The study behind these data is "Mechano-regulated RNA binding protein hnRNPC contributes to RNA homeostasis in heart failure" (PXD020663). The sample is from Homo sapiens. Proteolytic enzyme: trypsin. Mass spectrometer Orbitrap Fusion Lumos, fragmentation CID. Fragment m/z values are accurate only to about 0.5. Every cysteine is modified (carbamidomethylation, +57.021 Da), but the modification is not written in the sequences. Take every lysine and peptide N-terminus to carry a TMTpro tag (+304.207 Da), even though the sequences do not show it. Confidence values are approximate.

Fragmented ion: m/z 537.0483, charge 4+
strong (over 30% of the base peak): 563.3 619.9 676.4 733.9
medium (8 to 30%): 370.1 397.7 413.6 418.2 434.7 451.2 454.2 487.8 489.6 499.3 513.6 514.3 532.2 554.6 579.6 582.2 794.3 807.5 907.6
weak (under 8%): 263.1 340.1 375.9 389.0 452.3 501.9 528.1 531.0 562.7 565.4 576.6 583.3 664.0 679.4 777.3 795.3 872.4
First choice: LNFDLIQELSHEARR (near certain, 99%)
Modifications: only the fixed ones; Elemental formula: C88[13C]7H154N26[15N]2O28; Calculated mass: 2144.1663 Da; Error: -1.0 ppm; Share of listed intensity explained: 76%; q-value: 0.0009; Protein's organism: Homo sapiens; Residues whose order the peaks leave open: L9-E12, A13-R15
Fragment ions: {"563.3": "y9 2+", "619.9": "y10 2+", "676.4": "y11 2+", "733.9": "y12 2+", "499.3": "y8 2+", "794.3": "b4", "451.2": "y11 3+", "532.2": "b2", "907.6": "b5", "413.6": "y10 3+", "514.3": "b2-H2O or y4-NH3", "418.2": "b1", "489.6": "y12 3+", "434.7": "y7 2+", "807.5": "y13 2+", "397.7": "b4 2+", "679.4": "b3", "375.9": "y9 3+", "872.4": "b12 2+", "795.3": "b4 iso1"}